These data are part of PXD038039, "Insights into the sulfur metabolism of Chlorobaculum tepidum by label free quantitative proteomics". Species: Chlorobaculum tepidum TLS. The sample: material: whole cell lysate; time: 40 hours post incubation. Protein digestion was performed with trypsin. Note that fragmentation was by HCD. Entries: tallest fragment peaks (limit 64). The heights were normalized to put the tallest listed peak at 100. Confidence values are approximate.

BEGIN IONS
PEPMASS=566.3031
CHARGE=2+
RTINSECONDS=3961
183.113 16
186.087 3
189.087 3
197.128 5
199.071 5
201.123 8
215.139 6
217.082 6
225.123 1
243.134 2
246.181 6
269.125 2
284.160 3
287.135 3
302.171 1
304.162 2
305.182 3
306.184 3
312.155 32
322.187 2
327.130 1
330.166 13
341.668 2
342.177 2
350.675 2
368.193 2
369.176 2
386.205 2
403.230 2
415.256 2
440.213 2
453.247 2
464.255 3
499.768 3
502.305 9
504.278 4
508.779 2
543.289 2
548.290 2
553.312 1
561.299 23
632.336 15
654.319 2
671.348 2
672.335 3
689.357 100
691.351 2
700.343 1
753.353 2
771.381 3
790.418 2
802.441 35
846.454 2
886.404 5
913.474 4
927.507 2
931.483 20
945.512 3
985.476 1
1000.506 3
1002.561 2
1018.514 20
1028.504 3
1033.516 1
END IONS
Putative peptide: LSEIGAGTVER (very strong)
Intensity explained: 79% | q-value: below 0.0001 | Precursor neutral mass: 1130.592 Da | Residues the ladder does not order: E10-R11
Peak annotations:
183.113: b2-H2O
186.087: int GAG
189.087: int SE-CO
199.071: int SE-H2O
201.123: b2
215.139: int EI-CO
217.082: int SE
225.123: int EI-H2O
243.134: int EI
287.135: y2-NH3
302.171: a3
304.162: y2
312.155: b3-H2O
330.166: b3
386.205: y3-NH3
403.230: y3
504.278: y4
543.289: y5-H2O
561.299: y5
632.336: y6
671.348: y7-H2O
672.335: y7-NH3
689.357: y7
802.441: y8
913.474: y9-H2O
931.483: y9
1000.506: y10-H2O
1018.514: y10